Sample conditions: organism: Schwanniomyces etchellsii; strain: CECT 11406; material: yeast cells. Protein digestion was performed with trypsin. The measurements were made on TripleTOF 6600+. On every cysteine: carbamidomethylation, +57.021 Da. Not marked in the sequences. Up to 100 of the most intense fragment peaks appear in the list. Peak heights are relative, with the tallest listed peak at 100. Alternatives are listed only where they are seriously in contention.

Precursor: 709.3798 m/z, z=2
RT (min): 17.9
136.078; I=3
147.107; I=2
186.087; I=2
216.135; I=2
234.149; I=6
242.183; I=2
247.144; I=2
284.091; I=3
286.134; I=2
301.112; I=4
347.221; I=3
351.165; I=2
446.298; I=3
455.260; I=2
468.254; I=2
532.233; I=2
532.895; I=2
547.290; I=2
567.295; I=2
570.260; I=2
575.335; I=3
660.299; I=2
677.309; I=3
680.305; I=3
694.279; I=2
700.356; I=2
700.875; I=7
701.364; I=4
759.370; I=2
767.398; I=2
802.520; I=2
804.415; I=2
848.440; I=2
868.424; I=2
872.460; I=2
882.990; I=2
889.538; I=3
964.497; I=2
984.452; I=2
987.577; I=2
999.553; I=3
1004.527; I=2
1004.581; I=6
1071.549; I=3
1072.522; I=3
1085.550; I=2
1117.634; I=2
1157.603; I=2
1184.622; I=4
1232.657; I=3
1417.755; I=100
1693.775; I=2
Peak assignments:
parent: 1417.76
parent-NH3++: 700.88
y9: 1004.58
y2: 234.15
b3: 301.11
b11: 1184.62
b3-NH3: 284.09
y8: 889.54
y4: 446.30
y5: 575.34
b10: 1071.55
y11: 1232.66
y10: 1117.63
b2: 186.09
y2-H2O: 216.14
Putative peptide: ANDLDSVKEVISK - 0.99
Error: -0.7 ppm | Matched intensity: 68% | Backbone bonds with an ion: 8 of 12 | Observed mass: 1416.745 Da | Order taken from the database: A1-N2, S6-K8, S12-K13